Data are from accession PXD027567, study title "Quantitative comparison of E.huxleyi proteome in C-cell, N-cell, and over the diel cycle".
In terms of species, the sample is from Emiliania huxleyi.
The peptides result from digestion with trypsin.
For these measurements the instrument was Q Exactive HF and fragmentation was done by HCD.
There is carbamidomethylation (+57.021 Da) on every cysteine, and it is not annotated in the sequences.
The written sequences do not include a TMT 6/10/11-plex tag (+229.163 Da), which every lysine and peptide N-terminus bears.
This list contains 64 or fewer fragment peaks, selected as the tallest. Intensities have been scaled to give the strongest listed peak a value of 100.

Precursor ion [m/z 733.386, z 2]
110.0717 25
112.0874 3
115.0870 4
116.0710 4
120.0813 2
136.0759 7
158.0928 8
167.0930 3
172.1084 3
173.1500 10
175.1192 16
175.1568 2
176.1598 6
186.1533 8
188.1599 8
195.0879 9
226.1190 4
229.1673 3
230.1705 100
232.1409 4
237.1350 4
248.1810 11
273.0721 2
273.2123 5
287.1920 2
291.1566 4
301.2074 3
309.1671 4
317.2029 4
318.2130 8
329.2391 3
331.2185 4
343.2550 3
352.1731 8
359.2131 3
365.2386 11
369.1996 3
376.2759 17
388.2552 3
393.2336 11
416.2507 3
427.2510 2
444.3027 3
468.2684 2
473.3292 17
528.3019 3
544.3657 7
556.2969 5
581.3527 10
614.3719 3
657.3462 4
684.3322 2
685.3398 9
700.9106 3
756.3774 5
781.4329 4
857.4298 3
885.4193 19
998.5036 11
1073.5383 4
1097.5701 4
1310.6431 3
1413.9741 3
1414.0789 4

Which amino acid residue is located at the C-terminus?
R (arginine).

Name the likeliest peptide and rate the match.
YYEAELVHGR, 99%

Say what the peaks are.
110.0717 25 immonium H
112.0874 3 immonium R-17
115.0870 4 unknown
116.0710 4 unknown
120.0813 2 unknown
136.0759 7 immonium Y
158.0928 8 y1-17
167.0930 3 unknown
172.1084 3 unknown
173.1500 10 unknown
175.1192 16 y1
175.1568 2 unknown
176.1598 6 unknown
186.1533 8 unknown
188.1599 8 unknown
195.0879 9 unknown
226.1190 4 unknown
229.1673 3 unknown
230.1705 100 tag ion
232.1409 4 y2
237.1350 4 unknown
248.1810 11 unknown
273.0721 2 unknown
273.2123 5 unknown
287.1920 2 unknown
291.1566 4 unknown
301.2074 3 unknown
309.1671 4 unknown
317.2029 4 unknown
318.2130 8 unknown
329.2391 3 unknown
331.2185 4 unknown
343.2550 3 unknown
352.1731 8 y3-17
359.2131 3 unknown
365.2386 11 a1
369.1996 3 y3
376.2759 17 unknown
388.2552 3 unknown
393.2336 11 b1
416.2507 3 unknown
427.2510 2 unknown
444.3027 3 unknown
468.2684 2 y4
473.3292 17 unknown
528.3019 3 a2
544.3657 7 unknown
556.2969 5 b2
581.3527 10 y5
614.3719 3 unknown
657.3462 4 a3
684.3322 2 unknown
685.3398 9 b3
700.9106 3 unknown
756.3774 5 b4
781.4329 4 y7
857.4298 3 a5
885.4193 19 b5
998.5036 11 b6
1073.5383 4 y9
1097.5701 4 b7
1310.6431 3 unknown
1413.9741 3 unknown
1414.0789 4 unknown